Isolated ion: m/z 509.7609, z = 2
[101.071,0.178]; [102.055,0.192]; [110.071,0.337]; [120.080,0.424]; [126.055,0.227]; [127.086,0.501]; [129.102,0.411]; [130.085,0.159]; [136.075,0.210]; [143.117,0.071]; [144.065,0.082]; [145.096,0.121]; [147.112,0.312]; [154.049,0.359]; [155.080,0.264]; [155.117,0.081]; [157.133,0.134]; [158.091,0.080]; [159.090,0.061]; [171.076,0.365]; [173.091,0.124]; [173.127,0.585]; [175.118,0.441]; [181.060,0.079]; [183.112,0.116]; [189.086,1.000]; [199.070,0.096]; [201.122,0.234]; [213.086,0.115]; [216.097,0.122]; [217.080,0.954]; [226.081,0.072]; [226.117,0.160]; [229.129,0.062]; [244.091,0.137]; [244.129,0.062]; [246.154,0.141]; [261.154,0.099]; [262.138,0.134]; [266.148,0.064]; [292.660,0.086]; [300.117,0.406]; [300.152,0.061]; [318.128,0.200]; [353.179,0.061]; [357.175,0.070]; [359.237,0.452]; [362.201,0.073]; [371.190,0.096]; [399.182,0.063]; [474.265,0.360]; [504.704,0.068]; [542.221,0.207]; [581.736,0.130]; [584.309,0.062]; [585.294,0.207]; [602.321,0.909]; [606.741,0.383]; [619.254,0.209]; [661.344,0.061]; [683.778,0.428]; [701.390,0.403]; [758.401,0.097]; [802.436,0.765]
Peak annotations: 175.118 y1+, 246.154 y2+, 359.237 y3+, 474.265 y4+, 602.321 y5+, 701.390 y6+, 802.436 y7+, 217.080 b2+, 318.128 b3+, 158.091 y1-NH3+, 229.129 y2-NH3+, 584.309 y5-H2O+, 585.294 y5-NH3+, 292.660 y5-H2O++, 199.070 b2-H2O+, 300.117 b3-H2O+, 399.182 b4-H2O+, 189.086 a2+, 173.127 internal TV-CO, 183.112 internal TV-H2O, 201.122 internal TV, 216.097 internal QD-CO, 244.091 internal QD, 300.152 internal DLA, 357.175 internal QDL, 101.071 immonium Q, 102.055 immonium E
Match: SETVQDLAR (prob. 99%)
PTMs: none | Molecular formula: C41H71N13O17 | Monoisotopic mass: 1017.5091 Da | Intensity explained: 55% | Bond coverage: 7 of 8 | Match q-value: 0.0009 | Observed mass: 1017.507 Da | Order taken from the database: S1-E2

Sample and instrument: The digest was prepared with trypsin. Instrument: Q Exactive; fragmentation: HCD.